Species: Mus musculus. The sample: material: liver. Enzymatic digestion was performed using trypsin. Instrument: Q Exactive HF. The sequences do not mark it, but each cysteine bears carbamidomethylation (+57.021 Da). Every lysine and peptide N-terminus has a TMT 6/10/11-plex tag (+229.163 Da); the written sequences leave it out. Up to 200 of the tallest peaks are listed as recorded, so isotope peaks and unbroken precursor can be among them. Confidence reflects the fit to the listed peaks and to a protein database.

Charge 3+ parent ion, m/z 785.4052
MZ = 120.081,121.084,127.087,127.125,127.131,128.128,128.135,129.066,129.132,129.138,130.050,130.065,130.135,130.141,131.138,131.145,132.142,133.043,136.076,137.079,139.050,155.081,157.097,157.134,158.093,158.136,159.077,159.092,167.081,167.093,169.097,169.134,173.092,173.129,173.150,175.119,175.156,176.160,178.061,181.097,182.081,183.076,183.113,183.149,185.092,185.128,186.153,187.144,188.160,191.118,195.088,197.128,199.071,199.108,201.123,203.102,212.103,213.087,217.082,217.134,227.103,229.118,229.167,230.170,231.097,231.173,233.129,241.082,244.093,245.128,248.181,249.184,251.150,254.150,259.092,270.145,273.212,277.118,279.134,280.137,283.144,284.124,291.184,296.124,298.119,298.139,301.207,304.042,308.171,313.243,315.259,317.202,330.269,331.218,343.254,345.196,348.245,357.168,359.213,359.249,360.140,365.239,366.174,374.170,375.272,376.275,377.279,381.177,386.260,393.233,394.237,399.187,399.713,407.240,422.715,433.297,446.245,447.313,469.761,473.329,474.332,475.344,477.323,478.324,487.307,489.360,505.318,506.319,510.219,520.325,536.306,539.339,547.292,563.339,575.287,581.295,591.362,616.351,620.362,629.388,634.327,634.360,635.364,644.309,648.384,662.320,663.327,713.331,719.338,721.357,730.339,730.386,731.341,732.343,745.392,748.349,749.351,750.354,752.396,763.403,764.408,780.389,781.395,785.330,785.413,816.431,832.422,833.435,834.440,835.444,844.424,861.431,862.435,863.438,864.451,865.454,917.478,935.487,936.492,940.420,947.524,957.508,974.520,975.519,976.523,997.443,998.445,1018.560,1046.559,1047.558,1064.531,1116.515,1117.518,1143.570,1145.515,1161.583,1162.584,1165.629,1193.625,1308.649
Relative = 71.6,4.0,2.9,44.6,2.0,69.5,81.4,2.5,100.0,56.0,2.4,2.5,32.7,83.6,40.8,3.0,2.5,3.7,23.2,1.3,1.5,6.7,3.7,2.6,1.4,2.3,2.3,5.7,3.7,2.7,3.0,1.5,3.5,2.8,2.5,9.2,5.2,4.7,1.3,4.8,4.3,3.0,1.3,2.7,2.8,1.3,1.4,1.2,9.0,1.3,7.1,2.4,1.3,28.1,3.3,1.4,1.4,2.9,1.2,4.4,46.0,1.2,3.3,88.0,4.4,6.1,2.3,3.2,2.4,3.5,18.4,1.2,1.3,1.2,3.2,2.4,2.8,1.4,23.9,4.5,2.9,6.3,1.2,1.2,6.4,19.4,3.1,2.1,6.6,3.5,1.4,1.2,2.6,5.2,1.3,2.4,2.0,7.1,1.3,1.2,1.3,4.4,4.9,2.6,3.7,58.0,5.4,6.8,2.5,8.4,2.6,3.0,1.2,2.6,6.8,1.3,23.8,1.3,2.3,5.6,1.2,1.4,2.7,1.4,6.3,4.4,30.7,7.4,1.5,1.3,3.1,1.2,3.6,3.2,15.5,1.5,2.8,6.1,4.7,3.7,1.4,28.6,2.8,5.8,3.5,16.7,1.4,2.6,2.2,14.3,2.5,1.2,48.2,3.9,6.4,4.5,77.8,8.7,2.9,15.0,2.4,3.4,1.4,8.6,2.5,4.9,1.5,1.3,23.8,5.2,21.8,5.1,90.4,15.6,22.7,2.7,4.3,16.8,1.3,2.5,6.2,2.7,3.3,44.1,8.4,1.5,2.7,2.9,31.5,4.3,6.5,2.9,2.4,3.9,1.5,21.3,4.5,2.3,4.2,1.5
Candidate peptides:
#1 TDESSLLAFPEATEEEK 0.99
Modified residues: only the fixed ones
Chemical formula: C97[13C]8H166N20[15N]2O38
Monoisotopic mass: 2353.1942 Da
Mass error: -0.2 ppm
Explained intensity: 80%
Bond coverage: 16 of 16
Observed mass: 2353.194 Da
Stretches of unproven order: none
Assignments:
* 129.13 = reporter
* 862.44 = b6
* 230.17 = tag ion
* 130.14 = reporter
* 128.14 = reporter
* 749.35 = b5
* 120.08 = imm F
* 128.13 = reporter
* 376.28 = y1
* 129.14 = reporter
* 731.34 = b5-H2O
* 227.10 = int. PE
* 127.13 = reporter
* 975.52 = b7
* 131.14 = reporter
* 130.14 = reporter
* 1046.56 = b8
* 505.32 = y2
* 634.36 = y3
* 199.11 = int. PE-CO
* 834.44 = a6
* 446.25 = b2
* 864.45 = y5
* 844.42 = b6-H2O
* 1161.58 = y8
* 298.14 = int. PEA
* 935.49 = y6
* 662.32 = b4
* 863.44 = b6 isotope
* 575.29 = b3
* 763.40 = y4
* 721.36 = a5
* 750.35 = b5 isotope
* 976.52 = b7 isotope
* 506.32 = y2 isotope
* 155.08 = int. AT-H2O
* 1064.53 = y7
* 745.39 = y4-H2O
* 487.31 = y2-H2O
* 947.52 = a7
* 616.35 = y3-H2O
* 231.17 = tag ion isotope
* 644.31 = b4-H2O
* 377.28 = y1 isotope
* 835.44 = a6 isotope
* 331.22 = b1
* 1162.58 = y8 isotope
* 217.13 = int. FP-CO
* 231.10 = int. TE
* 1047.56 = b8 isotope
* 917.48 = y6-H2O
* 1193.63 = b9
* 121.08 = imm F isotope
* 1143.57 = y8-H2O
* 732.34 = b5-H2O isotope
* 547.29 = a3
* 173.09 = int. AT
* 245.13 = int. FP
* 201.12 = int. SL
* 241.08 = int. EE-H2O
* 259.09 = int. EE
* 131.15 = reporter
* 399.19 = int. PEAT
* 1018.56 = a8
* 213.09 = int. TE-H2O
* 173.13 = int. SL-CO
* 635.36 = y3 isotope
* 865.45 = y5 isotope
* 957.51 = b7-H2O
* 374.17 = int. FPE
* 157.13 = int. LA-CO
* 132.14 = reporter isotope
* 764.41 = y4 isotope
* 1165.63 = a9
* 127.13 = reporter
* 1308.65 = y9
* 581.30 = y8++
* 663.33 = b4 isotope
* 203.10 = int. TE-CO
* 634.33 = a4
* 183.11 = int. SL-H2O
* 185.13 = int. LA
* 936.49 = y6 isotope
* 199.07 = int. ES-H2O
* 360.14 = int. TEE
* 359.25 = y1-NH3
* 217.08 = int. ES